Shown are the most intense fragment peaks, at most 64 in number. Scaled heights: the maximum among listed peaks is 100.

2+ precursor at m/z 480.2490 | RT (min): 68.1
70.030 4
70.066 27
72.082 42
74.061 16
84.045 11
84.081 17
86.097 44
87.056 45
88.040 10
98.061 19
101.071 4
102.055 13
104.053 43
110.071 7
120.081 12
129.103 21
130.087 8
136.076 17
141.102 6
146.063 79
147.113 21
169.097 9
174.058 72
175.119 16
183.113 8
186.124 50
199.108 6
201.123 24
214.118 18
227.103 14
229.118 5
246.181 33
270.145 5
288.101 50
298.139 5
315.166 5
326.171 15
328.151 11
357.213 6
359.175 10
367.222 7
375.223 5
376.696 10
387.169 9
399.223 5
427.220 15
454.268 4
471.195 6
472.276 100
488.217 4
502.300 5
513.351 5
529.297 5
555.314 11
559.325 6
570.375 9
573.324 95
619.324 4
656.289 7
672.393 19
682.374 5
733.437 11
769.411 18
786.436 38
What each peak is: y1+ (147.113), y2+ (246.181), y3+ (375.223), y4+ (472.276), y5+ (573.324), y6+ (672.393), y7+ (786.436), b1+ (174.058), b2+ (288.101), b3+ (387.169), b4+ (488.217), y1-H2O+ (129.103), y1-NH3+ (130.087), y3-H2O+ (357.213), y4-H2O+ (454.268), y5-H2O+ (555.314), y7-NH3+ (769.411), b4-NH3+ (471.195), a1+ (146.063), a3+ (359.175), internal-VT-H2O (183.113), internal-NV-CO (186.124), internal-TP (199.108), internal-VT (201.123), internal-NV (214.118), internal-PE (227.103), internal-EV (229.118), internal-NVT (315.166), internal-PEV (326.171), internal-TPE (328.151), internal-VTPE (427.220), imm. P (70.066), imm. V (72.082), imm. T (74.061), imm. E-H2O (84.045), imm. K-NH3 (84.081), imm. N (87.056), imm. E (102.055), imm. M (104.053)
Proposed peptides:
#1 [Acetyl]-MNVTPEVK (confidence 0.99)
Chemical formula: C41H70N10O14S | Error: +4.2 ppm

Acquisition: The sample analysed here came from Homo sapiens. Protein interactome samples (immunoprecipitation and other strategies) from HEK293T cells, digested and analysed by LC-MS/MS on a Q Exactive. Recorded for this sample: strain: HEK293T; material: cells. The peptides come from proteins digested with trypsin. Fragmentation used: HCD.